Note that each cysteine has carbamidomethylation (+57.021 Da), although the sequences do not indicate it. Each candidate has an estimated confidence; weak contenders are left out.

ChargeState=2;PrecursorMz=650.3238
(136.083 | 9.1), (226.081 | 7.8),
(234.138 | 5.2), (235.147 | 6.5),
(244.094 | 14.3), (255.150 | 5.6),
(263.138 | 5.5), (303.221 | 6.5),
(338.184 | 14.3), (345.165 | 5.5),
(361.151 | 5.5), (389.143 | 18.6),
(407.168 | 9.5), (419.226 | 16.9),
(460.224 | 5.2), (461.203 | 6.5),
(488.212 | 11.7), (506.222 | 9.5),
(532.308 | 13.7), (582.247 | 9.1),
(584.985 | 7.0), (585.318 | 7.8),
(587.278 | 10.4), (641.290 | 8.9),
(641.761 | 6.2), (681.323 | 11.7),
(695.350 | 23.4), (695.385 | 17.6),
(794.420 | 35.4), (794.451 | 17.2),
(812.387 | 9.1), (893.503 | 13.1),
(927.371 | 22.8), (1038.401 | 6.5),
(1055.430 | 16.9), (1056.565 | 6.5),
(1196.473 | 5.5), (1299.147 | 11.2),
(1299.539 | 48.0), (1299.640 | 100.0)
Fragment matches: 419.23 is y4, 532.31 is y5 +L, 695.39 is y6 +Y, 794.45 is y7 +V, 893.50 is y8 +V, 1056.57 is y9 +Y, 244.09 is b2 +EN, 506.22 is b4 +YV, 226.08 is b2-H2O, 389.14 is b3-H2O, 488.21 is b4-H2O, 587.28 is b5-H2O
Suggested sequence: ENYVVYLGQSK
Confidence: 99%
Alternative assignments: none
PTMs: none; Calculated monoisotopic mass: 1298.6507 Da; Backbone bonds with an ion: 6 of 10; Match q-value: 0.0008; Source protein: Urokinase-type plasminogen activator (Plau, P06869); Location: 235-245; Observed mass: 1298.633 Da; Residues the ladder does not order: E1-N2, G8-K11

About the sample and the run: Source organism: Mus musculus. Experimental condition: material: urine. Digestion was done with trypsin. Instrument: TripleTOF 5600.